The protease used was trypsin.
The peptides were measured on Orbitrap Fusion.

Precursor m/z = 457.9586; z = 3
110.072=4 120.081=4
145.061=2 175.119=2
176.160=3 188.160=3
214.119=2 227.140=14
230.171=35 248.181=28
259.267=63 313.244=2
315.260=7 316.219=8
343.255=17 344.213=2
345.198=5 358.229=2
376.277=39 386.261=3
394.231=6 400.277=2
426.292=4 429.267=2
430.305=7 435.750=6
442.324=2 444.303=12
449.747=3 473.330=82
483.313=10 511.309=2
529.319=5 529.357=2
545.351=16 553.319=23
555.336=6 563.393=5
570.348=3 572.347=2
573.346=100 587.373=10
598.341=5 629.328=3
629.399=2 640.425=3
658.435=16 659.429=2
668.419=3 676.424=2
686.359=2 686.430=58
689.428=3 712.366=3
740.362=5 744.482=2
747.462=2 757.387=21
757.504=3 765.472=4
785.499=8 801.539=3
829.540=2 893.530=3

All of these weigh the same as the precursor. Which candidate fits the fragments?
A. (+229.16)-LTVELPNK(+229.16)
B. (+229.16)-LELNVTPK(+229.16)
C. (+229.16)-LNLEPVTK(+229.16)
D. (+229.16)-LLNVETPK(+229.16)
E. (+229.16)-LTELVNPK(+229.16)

Final answer: E, (+229.16)-LTELVNPK(+229.16).

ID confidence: confident
Fragment matches: 214.119 = VN internal, 230.171 = whole tag, 315.260 = a1, 343.255 = b1, 376.277 = y1, 426.292 = b2-H2O, 444.303 = b2, 473.330 = y2, 545.351 = a3, 555.336 = b3-H2O, 570.348 = y3-NH3, 573.346 = b3, 587.373 = y3, 658.435 = a4, 668.419 = b4-H2O, 686.430 = b4, 757.504 = a5, 785.499 = b5